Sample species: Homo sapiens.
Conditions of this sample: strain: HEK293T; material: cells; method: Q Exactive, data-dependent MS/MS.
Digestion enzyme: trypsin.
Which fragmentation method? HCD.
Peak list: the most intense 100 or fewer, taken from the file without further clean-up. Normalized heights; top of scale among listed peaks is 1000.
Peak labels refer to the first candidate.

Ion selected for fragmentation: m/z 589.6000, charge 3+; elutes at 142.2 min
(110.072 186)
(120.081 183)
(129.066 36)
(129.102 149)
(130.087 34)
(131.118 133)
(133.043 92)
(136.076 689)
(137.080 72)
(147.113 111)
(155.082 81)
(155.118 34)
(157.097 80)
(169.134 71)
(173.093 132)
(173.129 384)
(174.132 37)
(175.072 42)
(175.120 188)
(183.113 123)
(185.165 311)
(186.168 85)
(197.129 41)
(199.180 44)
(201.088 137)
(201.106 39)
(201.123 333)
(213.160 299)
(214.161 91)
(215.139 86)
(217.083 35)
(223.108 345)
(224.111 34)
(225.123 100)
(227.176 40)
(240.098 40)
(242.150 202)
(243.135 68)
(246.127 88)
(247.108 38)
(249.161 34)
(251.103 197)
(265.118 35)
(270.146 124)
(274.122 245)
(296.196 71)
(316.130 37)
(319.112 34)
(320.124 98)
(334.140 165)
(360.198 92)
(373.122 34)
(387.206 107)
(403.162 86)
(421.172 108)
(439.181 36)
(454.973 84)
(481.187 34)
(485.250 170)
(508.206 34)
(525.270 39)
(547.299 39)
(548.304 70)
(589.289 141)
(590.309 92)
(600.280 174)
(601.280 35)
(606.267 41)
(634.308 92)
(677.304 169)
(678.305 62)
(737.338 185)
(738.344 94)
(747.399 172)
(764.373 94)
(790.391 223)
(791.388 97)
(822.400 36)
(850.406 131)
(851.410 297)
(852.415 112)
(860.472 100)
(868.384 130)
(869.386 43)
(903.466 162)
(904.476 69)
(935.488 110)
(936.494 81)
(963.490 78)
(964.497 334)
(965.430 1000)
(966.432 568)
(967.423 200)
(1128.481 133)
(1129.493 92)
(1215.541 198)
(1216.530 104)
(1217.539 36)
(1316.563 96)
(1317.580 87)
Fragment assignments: 175.120 [y1]; 485.250 [y3]; 600.280 [y4]; 737.338 [y5]; 868.384 [y6]; 965.430 [y7]; 1128.481 [y8]; 1215.541 [y9]; 1316.563 [y10]; 201.123 [b2]; 183.113 [b2-H2O]; 270.146 [b3-H2O]; 173.129 [a2]; 439.181 [int(SSYT)]; 481.187 [int(PMHD)]; 110.072 [immonium H]; 120.081 [immonium F]; 136.076 [immonium Y]; 137.080 [immonium Y 13C]; 174.132 [a2 13C]; 601.280 [y4 13C]; 738.344 [y5 13C]; 869.386 [y6 13C]; 966.432 [y7 13C]; 1129.493 [y8 13C]
Best match: ISSYTSYPMHDFYR
Confidence: 99%
Also possible: none found
PTMs: none; Share of listed intensity explained: 40%; Protein: F-box only protein 11 (FBXO11, Q86XK2); Taxon: Homo sapiens; Order taken from the database: I1-S2, S3-Y4, F12-Y13